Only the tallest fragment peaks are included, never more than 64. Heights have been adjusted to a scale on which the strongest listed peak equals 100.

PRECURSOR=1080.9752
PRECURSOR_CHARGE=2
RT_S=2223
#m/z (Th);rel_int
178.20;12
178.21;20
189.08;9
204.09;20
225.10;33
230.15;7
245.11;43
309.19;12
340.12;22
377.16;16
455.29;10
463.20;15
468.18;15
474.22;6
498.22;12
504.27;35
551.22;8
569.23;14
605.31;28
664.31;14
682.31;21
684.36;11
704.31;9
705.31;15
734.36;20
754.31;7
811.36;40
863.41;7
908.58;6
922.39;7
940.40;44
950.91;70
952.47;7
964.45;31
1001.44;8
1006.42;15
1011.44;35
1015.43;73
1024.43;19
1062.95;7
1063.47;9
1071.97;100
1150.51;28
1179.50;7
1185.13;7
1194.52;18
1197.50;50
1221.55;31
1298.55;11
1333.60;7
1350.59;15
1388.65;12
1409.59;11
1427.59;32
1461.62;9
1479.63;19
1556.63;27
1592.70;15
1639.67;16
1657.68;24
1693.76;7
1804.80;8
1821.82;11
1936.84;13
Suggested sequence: HSDQTLEEAADTEETKDEL - confident
Mods: none; Molecular formula: C87H137N23O41; Intensity explained: 76%; Backbone bonds with an ion: 15 of 18; Precursor neutral mass: 2159.936 Da
Peak assignments: 225.10 b2; 230.15 int(TK); 340.12 b3; 468.18 b4; 474.22 int(ETKD); 504.27 y4; 551.22 b5-18; 569.23 b5; 605.31 y5; 664.31 b6-18; 682.31 b6; 734.36 y6; 811.36 b7; 863.41 y7; 922.39 b8-18; 940.40 b8; 950.91 b17^2; 964.45 y8; 1006.42 b18-18^2; 1011.44 b9; 1015.43 b18^2; 1071.97 p-18^2; 1150.51 y10; 1179.50 b11-18; 1197.50 b11; 1221.55 y11; 1298.55 b12; 1350.59 y12; 1409.59 b13-18; 1427.59 b13; 1461.62 y13-18; 1479.63 y13; 1556.63 b14; 1592.70 y14; 1639.67 b15-18; 1657.68 b15; 1693.76 y15; 1804.80 y16-17; 1821.82 y16; 1936.84 y17

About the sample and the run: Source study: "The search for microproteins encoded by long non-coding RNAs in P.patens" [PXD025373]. Source organism: Physcomitrium patens. Experimental condition: material: gametophore; extract: endogenous peptides. The analysis was done without digesting the sample with a protease. Acquisition: HCD on Q Exactive HF.